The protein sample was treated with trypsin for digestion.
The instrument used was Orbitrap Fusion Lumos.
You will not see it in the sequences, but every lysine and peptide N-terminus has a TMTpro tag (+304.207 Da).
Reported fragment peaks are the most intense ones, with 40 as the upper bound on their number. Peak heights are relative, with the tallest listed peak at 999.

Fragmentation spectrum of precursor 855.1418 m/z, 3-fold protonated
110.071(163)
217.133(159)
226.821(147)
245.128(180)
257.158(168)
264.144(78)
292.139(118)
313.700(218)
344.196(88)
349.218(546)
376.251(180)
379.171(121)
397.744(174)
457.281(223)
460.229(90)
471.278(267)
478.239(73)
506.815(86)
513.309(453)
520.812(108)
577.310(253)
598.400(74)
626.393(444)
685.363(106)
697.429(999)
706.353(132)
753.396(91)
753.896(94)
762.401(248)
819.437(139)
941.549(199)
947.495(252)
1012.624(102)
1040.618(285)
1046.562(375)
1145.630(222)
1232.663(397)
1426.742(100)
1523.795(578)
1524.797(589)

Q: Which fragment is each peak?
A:
* 577.310 = y5
* 706.353 = y6
* 819.437 = y7
* 947.495 = y8
* 1046.562 = y9
* 1145.630 = y10
* 1232.663 = y11
* 685.363 = y12^2
* 1426.742 = y13
* 1523.795 = y14
* 762.401 = y14^2
* 376.251 = b1
* 513.309 = b2
* 257.158 = b2^2
* 626.393 = b3
* 313.700 = b3^2
* 697.429 = b4
* 349.218 = b4^2
* 397.744 = b5^2
* 941.549 = b6
* 471.278 = b6^2
* 1040.618 = b7
* 520.812 = b7^2
* 753.396 = y14-18^2
* 598.400 = a3
* 1012.624 = a7
* 217.133 = int. PF-28
* 245.128 = int. PF
* 292.139 = int. PGH
* 344.196 = int. PFV
* 379.171 = int. PGHS
* 478.239 = int. PGHSV
* 110.071 = immonium H
* 753.896 = y14-18^2 isotope
* 1524.797 = y14 isotope

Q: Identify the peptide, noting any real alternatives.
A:
1. AHLAPFVPGHSVVQIEGMLTR: 99%

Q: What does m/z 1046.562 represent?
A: The signal at m/z 1046.562 is annotated y9: the last 9 residues (VQIEGMLTR), charge 1+.

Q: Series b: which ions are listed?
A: b1, b2, b3, b4, b5, b6 and b7.

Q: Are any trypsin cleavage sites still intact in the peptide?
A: No site was missed.